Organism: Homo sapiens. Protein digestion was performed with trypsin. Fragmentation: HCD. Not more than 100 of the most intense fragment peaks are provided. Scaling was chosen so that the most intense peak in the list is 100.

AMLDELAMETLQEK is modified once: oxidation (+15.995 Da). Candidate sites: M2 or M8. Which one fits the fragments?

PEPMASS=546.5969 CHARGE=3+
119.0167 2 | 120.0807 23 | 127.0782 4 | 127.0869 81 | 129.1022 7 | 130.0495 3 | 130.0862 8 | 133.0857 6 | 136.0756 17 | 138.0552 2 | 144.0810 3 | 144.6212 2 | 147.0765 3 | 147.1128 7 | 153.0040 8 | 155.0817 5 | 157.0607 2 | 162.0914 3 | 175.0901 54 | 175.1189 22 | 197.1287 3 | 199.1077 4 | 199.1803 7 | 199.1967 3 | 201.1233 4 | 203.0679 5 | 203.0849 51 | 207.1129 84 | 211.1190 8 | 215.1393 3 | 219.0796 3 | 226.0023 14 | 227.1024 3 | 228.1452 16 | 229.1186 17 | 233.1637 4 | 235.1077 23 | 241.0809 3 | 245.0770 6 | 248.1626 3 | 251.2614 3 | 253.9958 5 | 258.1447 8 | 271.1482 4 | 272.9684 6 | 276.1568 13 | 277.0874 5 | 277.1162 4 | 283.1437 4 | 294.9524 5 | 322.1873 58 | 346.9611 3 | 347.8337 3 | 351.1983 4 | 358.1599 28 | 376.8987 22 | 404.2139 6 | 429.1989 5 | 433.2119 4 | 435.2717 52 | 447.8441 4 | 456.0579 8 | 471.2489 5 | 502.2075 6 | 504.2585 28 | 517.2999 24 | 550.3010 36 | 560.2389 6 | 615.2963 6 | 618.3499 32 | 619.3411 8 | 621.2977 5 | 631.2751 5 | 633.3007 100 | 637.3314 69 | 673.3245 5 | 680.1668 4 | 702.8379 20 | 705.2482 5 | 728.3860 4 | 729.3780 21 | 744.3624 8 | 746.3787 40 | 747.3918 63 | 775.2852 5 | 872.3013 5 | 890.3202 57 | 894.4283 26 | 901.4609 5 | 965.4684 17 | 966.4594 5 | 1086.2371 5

b2 at 203.0849, y7 at 894.4283 and y8 at 965.4684: consistent with M8, not with M2. The location is M8: AMLDELAM(ox)ETLQEK.

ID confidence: confident
Fragment ions: y1 at 147.1128, y2 at 276.1568, y3 at 404.2139, y4 at 517.2999, y5 at 618.3499, y6 at 747.3918, y7 at 894.4283, y8 at 965.4684, b2 at 203.0849, b5 at 560.2389, b6 at 673.3245, b7 at 744.3624, y1-H2O at 129.1022, y1-NH3 at 130.0862, y2-H2O at 258.1447, y6-H2O at 729.3780, y8-CH4SO at 901.4609, a2 at 175.0901, int. LDE at 358.1599, int. DELA at 429.1989, int. LDEL at 471.2489